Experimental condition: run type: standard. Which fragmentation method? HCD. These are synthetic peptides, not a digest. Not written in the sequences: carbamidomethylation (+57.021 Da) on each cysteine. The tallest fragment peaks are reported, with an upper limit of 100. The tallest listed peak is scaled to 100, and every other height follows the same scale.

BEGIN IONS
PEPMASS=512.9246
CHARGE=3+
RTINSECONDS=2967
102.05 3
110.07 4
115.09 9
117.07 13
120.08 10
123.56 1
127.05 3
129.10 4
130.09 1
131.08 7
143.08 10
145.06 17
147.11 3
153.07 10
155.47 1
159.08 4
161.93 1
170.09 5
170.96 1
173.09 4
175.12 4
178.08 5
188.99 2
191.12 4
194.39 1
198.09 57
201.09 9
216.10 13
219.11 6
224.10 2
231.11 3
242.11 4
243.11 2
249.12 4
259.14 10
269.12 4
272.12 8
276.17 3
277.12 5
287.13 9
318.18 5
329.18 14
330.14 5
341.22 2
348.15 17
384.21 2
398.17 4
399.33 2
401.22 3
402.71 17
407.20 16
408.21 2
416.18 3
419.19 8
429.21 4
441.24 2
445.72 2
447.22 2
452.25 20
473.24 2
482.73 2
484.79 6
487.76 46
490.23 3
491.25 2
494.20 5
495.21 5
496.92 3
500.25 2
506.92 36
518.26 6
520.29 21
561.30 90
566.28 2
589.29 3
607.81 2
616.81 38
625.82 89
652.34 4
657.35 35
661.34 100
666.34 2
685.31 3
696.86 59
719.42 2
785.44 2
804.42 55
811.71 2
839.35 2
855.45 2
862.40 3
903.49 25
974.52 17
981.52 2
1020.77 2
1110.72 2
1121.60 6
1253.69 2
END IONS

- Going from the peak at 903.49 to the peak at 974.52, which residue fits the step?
  For a gap of 71.03, the match is alanine (A), with residue mass 71.04.

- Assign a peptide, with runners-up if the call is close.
  GSAAEFAVFHIMTR (confident)

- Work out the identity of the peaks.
  661.34 [y11(2+)], 561.30 [y9(2+)], 625.82 [y10(2+)], 696.86 [y12(2+)], 198.09 [b3-H2O], 804.42 [y6], 487.76 [y8(2+)], 616.81 [y10-H2O(2+)], 506.92 [p-H2O(3+)], 657.35 [y5], 903.49 [y7], 520.29 [y4], 452.25 [y7(2+)], 402.71 [y6(2+)], 974.52 [y8], 145.06 [b2], 348.15 [int AEF], 407.20 [y3], 329.18 [y5(2+)], 117.07 [a2], 216.10 [b3], 143.08 [int AA], 259.14 [y2-NH3], 120.08 [immonium F], 287.13 [b4], 201.09 [int AE], 115.09 [int AA-CO], 419.19 [int AAEF], 272.12 [int AAE], 131.08 [int SA-CO], 219.11 [int FA], 1121.60 [y9], 277.12 [int EF], 318.18 [int FAV], 330.14 [int AEF-H2O], 175.12 [y1], 249.12 [int EF-CO], 173.09 [int AE-CO], 159.08 [int SA], 398.17 [b5-H2O], 110.07 [immonium H], 269.12 [b4-H2O], 191.12 [int FA-CO], 652.34 [y11-H2O(2+)], 127.05 [b2-H2O], 276.17 [y2], 416.18 [b5], 102.05 [immonium E], 447.22 [int EFAV]

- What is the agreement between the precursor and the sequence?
  Referenced to the computed m/z of 512.9258, the error is -2.3 ppm.